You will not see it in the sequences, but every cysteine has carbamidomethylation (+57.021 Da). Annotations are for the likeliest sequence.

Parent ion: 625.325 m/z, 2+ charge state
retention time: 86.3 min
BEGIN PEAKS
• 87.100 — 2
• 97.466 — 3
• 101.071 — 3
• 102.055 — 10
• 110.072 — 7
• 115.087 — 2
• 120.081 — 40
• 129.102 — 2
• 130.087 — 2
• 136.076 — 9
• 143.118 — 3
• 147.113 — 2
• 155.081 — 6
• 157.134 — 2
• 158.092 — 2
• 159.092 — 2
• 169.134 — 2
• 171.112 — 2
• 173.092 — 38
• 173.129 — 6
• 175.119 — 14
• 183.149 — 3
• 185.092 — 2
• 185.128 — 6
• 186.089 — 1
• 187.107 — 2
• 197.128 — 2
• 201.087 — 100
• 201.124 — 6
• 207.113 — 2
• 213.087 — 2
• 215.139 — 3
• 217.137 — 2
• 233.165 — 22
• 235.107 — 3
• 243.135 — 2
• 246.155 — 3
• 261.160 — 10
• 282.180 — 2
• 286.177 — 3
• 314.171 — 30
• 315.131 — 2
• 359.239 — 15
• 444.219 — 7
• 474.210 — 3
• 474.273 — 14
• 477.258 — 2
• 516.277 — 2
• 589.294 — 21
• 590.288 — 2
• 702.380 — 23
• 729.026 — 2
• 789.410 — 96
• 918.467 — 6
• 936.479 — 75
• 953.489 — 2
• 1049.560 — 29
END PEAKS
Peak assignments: y1 at 175.119, y2 at 246.155, y3 at 359.239, y5 at 589.294, y6 at 702.380, y7 at 789.410, y8 at 936.479, y9 at 1049.560, b2 at 201.087, b3 at 314.171, y1-NH3 at 158.092, y8-H2O at 918.467, y9-H2O^2+ at 516.277, a2 at 173.092, a3 at 286.177, int IA-CO at 157.134, int SL-CO at 173.129, int IA at 185.128, int SL at 201.124, int FS-CO at 207.113, int EL-CO at 215.139, int LF-CO at 233.165, int FS at 235.107, int EL at 243.135, int LF at 261.160, imm(E) at 102.055, imm(F) at 120.081
Likeliest peptide: AELFSLDDIAR, 99%
Elemental formula: C55H88N14O19 | Intensity explained: 86% | Bonds covered: 8 of 10 | Protein match: Deoxyguanosinetriphosphate triphosphohydrolase-like protein (dgt, A0ABX6EM96) | Residues: 265-275 | Neutral mass: 1248.635 Da | Order not shown by the fragments: A1-E2

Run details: Taxonomy: Methylocystis hydrogenophila. The study tests whether the type IIa methanotroph Methylocystis sp. strain SC2 can use hydrogen together with methane to raise biomass and protein yield. Cultures were grown at different CH4/O2 ratios with or without added H2, and their proteomes were compared by label-free proteomics. Experimental condition: strain: SC2; material: cells. The protein sample was treated with trypsin for digestion. Spectra from Q Exactive.